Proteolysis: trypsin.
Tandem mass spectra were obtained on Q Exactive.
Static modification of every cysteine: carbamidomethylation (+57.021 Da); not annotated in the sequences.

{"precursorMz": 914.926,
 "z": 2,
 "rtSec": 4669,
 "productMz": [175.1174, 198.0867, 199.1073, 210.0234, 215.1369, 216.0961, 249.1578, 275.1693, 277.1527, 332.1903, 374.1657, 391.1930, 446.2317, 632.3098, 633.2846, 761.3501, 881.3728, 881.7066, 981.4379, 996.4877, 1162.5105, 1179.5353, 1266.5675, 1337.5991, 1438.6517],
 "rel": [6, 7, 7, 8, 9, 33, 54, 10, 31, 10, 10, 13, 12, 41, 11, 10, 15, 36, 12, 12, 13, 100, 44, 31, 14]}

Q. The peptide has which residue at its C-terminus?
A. Lysine, K.

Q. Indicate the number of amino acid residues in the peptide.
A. Peptide length = 16 residues.

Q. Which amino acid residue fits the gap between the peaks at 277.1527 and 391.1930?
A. gap=114.0403; residue=asparagine (N); residue mass=114.0429

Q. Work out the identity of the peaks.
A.
- 275.1693: y2
- 332.1903: y3
- 446.2317: y4
- 632.3098: y5
- 761.3501: y6
- 981.4379: y8
- 1179.5353: y10
- 1266.5675: y11
- 1337.5991: y12
- 1438.6517: y13
- 277.1527: b2
- 391.1930: b3
- 1162.5105: y10-17
- 374.1657: b3-17
- 633.2846: b6-17
- 249.1578: a2
- 198.0867: int NT-18
- 199.1073: int PT
- 216.0961: int NT

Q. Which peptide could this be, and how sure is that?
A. {"YLNTASPTGYEWNGQK": "very high, 99%"}